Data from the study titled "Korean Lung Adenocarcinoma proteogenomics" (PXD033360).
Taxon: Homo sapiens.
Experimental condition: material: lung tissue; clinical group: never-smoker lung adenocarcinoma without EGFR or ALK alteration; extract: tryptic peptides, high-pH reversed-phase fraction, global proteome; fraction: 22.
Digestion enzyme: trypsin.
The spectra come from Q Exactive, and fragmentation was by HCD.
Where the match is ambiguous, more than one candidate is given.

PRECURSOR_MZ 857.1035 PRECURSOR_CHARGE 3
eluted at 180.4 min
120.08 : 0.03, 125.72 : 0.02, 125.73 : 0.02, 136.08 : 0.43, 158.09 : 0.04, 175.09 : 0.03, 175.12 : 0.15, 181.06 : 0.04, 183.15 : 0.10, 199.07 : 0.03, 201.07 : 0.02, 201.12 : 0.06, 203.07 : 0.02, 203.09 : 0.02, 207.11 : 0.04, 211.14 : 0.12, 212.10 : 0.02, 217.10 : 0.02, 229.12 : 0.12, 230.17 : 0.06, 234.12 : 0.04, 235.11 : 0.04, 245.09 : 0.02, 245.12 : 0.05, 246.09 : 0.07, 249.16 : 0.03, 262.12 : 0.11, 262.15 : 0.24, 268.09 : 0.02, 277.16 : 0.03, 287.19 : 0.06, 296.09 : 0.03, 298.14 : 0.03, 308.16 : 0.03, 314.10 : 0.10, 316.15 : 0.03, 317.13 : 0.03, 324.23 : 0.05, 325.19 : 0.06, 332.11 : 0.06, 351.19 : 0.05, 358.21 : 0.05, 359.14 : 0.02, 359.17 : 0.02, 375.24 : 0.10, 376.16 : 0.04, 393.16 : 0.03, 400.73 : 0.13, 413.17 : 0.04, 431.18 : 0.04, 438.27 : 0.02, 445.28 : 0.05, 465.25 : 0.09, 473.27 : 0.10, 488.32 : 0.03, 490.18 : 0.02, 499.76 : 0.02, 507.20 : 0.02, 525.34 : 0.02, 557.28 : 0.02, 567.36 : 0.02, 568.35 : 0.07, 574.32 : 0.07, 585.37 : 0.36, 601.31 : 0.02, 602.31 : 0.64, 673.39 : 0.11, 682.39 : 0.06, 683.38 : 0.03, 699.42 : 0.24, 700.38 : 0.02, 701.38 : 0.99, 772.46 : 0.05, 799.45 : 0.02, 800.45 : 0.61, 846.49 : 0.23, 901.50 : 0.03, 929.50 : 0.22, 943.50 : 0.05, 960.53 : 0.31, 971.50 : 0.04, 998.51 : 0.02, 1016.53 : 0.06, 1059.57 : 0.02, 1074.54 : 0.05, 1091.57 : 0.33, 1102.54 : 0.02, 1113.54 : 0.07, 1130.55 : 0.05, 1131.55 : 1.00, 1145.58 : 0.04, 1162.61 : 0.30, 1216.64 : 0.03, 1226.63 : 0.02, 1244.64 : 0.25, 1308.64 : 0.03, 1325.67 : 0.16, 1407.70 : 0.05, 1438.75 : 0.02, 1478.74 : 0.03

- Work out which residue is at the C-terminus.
  Arginine [R].

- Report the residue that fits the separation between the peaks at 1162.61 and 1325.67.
  The gap equals 163.06 and corresponds to tyrosine (Y), which has a residue mass of 163.06.

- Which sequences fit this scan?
  [TMT6plex]-GWEVVESDLYAMNFNPIISR
Certainty: very strong, 99%
Close rivals: none found

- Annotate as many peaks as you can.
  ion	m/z
b8	1131.55
b4	701.38
b3	602.31
b5	800.45
imm. Y	136.08
y5	585.37
y9	1091.57
y8	960.53
y10	1162.61
b9	1244.64
y2	262.15
y6	699.42
y7	846.49
b6	929.50
y11	1325.67
y1	175.12
EV internal	229.12
PI internal	211.14
NF internal	262.12
a4	673.39
y3	375.24
ESD-H2O internal	314.10
PI-CO internal	183.15
b2	473.27
a3	574.32
b8-H2O	1113.54
y5-NH3	568.35
MN internal	246.09
NPI internal	325.19
IS internal	201.12
y6-NH3	682.39
cleaved tag	230.17
ESD internal	332.11
b1	287.19
b7	1016.53
a5	772.46
y8-NH3	943.50
PII internal	324.23
a2	445.28
b10	1407.70
y2-NH3	245.12
y3-NH3	358.21
y9-NH3	1074.54
YA-CO internal	207.11
y10-NH3	1145.58
YA internal	235.11
NF-CO internal	234.12
NFN internal	376.16
VESD internal	431.18
y1-NH3	158.09
imm. F	120.08
a9	1216.64
VES internal	316.15
LY-CO internal	249.16
y11-NH3	1308.64
AMN internal	317.13
y4	488.32
VES-H2O internal	298.14
AM-CO internal	175.09
LY internal	277.16
MNF internal	393.16
a6	901.50
b11	1478.74
AM internal	203.09
SD internal	203.07
b7-H2O	998.51
NP internal	212.10
y5-H2O	567.36
b9-H2O	1226.63
FNP internal	359.17
y12	1438.75
MNFN internal	507.20
NPII internal	438.27